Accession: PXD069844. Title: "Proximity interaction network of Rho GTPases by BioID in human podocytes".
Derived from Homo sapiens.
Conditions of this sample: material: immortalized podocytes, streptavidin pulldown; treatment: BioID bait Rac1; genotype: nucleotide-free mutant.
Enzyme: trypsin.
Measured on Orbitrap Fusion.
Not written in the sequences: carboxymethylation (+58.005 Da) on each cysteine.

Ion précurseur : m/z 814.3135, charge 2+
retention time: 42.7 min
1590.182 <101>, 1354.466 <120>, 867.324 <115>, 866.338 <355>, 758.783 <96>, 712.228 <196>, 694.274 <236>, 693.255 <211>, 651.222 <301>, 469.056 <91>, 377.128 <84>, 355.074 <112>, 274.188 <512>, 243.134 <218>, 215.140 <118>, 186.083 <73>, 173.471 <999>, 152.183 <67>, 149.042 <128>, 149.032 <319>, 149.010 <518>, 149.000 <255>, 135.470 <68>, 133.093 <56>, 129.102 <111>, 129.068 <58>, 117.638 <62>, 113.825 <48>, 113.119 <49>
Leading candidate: IECDDKGDGSCDVR
ID confidence: 90%
Elemental formula: C61H98N18O30S2; Calculated mass: 1626.6138 Da; Matched intensity: 31%; Cleavages seen: 4 of 13; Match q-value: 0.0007; Precursor neutral mass: 1626.612 Da; Residues whose order the peaks leave open: I1-E2, C3-K6, G7-D8, G9-D12, V13-R14
Assigned peaks:
215.140	a2
243.134	b2
274.188	y2
693.255	y12++
694.274	y6
866.338	y8
1354.466	b12